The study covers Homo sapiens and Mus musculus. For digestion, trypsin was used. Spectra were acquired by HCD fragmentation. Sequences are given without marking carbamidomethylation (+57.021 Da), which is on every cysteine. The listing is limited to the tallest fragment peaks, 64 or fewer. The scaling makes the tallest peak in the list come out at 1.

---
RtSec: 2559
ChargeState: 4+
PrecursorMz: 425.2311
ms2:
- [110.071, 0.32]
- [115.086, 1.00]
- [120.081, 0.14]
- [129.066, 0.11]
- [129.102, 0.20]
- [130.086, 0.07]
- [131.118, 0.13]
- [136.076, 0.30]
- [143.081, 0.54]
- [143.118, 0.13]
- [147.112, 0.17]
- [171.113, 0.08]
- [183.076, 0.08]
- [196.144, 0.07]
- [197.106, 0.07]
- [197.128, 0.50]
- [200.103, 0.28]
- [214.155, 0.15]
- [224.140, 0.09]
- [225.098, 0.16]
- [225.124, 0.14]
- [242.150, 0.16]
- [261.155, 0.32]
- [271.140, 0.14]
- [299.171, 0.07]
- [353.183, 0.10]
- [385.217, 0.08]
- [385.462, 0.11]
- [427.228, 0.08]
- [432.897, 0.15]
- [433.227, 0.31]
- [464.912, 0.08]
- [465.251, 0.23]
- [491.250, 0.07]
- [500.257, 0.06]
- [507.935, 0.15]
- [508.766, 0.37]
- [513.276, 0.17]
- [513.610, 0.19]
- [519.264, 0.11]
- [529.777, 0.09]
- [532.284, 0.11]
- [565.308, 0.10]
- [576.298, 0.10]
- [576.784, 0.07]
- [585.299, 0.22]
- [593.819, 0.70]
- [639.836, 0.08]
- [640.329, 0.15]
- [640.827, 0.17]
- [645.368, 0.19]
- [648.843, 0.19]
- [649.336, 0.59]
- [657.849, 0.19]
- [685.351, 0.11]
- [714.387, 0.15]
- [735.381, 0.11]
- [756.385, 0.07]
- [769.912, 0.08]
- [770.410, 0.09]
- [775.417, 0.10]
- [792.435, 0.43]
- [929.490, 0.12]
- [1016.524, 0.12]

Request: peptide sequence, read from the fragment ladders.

The precursor at m/z 425.2311 with charge 4+ has a neutral mass of 1696.895 Da.

Here is the y series, read from the C-terminus and starting from water plus a proton (19.018):
y1 147.112: +128.094 = K
y2 261.155: +114.043 = N
y4 532.284: +271.129 = possibly D + R (order not shown)
y5 645.368: +113.084 = L/I
y6 792.435: +147.067 = F
y7 929.490: +137.055 = H
y8 1016.524: +87.034 = S
Final y -> MH+: 681.38 = a gap (residues unknown)

b ladder, read from the N-terminal end, beginning with a proton (1.007):
b2 143.081: +142.074 = a mass that would fit A + A
b3 271.140: +128.059 = Q

Across the two ladders, b 271.140 to the complement of y 1016.524: 411.25 = a gap (residues unknown)

That gives {142.074}Q{411.25}SHFL{271.129}NK; these steps do not settle the rest. L stands for leucine or isoleucine, which have the same mass.

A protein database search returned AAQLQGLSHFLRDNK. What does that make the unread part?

142.074 Da is AA, whose residues add up to 142.074.
411.25 Da is LQGL, whose residues add up to 411.248.
271.129 Da is RD, whose residues add up to 271.128.
The whole peptide comes to 1696.901 Da, against 1696.895 measured.

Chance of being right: 99%
Annotation: immonium H (110.071); a(2) (115.086); immonium F (120.081); y(1)-H2O (129.102); y(1)-NH3 (130.086); b(2) (143.081); internal-GL-CO (143.118); y(1) (147.112); internal-GL (171.113); internal-AQ (200.103); internal-QL-CO (214.155); internal-SH (225.098); internal-QL (242.150); y(2) (261.155); b(3) (271.140); internal-LQG (299.171); internal-LRD (385.217); internal-QLQG (427.228); y(7) 2+ (465.251); y(8)-NH3 2+ (500.257); y(8) 2+ (508.766); y(4) (532.284); y(9) 2+ (565.308); y(10) 2+ (593.819); y(5) (645.368); y(11)-H2O 2+ (648.843); y(11)-NH3 2+ (649.336); y(11) 2+ (657.849); y(12) 2+ (714.387); y(13)-NH3 2+ (769.912); y(13)-NH3 2+ M+1 (770.410); y(6) (792.435); y(7) (929.490); y(8) (1016.524)